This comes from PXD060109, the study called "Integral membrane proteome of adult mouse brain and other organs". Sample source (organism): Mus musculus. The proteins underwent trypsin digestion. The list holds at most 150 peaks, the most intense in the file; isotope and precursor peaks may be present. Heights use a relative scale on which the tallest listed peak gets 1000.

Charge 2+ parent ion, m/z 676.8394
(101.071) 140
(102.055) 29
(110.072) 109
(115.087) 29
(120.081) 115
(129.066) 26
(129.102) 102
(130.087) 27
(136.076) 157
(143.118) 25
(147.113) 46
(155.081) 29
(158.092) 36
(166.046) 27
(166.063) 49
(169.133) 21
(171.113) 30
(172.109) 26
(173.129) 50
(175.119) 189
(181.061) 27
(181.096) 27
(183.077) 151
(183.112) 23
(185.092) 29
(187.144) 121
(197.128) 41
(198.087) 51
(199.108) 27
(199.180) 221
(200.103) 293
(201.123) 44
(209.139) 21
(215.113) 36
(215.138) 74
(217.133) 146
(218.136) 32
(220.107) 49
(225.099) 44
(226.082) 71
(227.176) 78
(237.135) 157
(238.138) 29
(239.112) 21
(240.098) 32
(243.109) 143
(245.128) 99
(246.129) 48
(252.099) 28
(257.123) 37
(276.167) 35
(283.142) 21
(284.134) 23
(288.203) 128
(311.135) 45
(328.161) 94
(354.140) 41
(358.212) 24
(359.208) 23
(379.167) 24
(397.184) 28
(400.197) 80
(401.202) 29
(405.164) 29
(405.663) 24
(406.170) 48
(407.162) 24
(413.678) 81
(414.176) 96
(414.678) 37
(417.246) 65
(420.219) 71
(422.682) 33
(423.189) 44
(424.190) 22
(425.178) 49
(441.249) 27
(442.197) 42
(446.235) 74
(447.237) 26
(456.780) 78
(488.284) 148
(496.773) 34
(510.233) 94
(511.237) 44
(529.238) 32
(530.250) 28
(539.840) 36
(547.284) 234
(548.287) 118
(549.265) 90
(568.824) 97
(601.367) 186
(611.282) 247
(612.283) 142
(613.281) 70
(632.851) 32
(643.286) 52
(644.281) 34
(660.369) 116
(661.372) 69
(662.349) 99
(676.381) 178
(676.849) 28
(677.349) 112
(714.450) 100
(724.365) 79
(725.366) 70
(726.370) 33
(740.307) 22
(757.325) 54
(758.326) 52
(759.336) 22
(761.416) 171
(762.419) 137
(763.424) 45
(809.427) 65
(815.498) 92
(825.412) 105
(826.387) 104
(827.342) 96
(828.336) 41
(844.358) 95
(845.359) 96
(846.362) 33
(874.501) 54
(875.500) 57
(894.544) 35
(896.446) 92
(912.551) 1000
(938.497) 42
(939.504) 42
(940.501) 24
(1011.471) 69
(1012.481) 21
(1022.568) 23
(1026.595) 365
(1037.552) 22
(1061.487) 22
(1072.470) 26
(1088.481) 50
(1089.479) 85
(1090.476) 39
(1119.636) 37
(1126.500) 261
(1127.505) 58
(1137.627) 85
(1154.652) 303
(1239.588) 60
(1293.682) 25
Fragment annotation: 175.119 y1 +R; 420.219 y4 +GTS; 549.265 y5 +E; 662.349 y6 +I; 809.427 y7 +F; 896.446 y8 +S; 1011.471 y9 +D; 1126.500 y10 +D; 1239.588 y11 +L; 227.176 b2 +IL; 158.092 y1-NH3; 245.128 y2-NH3; 611.282 y11-H2O²⁺; 199.180 a2; 102.055 imm. E; 120.081 imm. F; 1012.481 y9 13C; 1127.505 y10 13C
Proposed peptide: ILDDSFIEGTSR (firm)
Mods: none
Chemical formula: C58H93N15O22
Precursor mass error: +1.7 ppm
Share of listed intensity explained: 16%
Cleavages seen: 9 of 11
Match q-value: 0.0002
Protein: Palmitoyltransferase ZDHHC6 (Zdhhc6, Q9CPV7)
Taxon: Mus musculus
Observed mass: 1351.664 Da
Residues the ladder does not order: G9-S11
Apparently also in the isolation window: VHYENNSPFLTITSM[Oxidation]TR [z=3] - 237.135 b2; 276.167 y2; 400.197 b3; 510.233 y4; 529.238 b4; 643.286 b5; 724.365 y6; 757.325 b6; 825.412 y7; 844.358 b7; 938.497 y8; 1088.481 b9